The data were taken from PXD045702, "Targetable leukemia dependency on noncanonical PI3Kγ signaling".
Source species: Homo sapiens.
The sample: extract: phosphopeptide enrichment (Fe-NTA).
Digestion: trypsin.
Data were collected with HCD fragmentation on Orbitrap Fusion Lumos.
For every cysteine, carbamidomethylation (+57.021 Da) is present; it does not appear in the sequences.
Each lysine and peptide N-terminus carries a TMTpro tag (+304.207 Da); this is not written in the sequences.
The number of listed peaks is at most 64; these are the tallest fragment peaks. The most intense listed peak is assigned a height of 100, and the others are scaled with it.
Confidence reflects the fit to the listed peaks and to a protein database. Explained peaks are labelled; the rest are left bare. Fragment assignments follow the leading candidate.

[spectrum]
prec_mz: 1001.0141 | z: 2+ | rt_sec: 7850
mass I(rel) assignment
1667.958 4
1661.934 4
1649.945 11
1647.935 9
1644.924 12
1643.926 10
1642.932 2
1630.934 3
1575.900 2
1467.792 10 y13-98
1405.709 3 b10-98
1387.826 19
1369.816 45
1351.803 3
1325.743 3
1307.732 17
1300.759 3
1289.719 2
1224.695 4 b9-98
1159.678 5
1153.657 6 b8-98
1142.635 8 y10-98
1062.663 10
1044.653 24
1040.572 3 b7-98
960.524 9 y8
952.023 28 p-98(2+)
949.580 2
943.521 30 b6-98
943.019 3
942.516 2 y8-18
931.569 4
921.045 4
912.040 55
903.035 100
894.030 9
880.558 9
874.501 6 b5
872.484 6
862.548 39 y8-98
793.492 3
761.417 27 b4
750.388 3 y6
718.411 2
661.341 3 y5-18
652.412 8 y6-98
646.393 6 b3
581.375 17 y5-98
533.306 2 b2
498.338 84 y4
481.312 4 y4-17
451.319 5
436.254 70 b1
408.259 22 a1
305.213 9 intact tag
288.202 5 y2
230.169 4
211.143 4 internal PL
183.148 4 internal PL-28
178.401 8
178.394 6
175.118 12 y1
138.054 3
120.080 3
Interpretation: MPLDLS(ph)PLAT(ph)PIIR (confidence 0.99)
PTMs: phosphorylation on S6 and phosphorylation on T10
Calculated mass: 2000.0143 Da
Error: -0.3 ppm
Intensity explained: 51%
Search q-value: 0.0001
Neutral mass: 2000.014 Da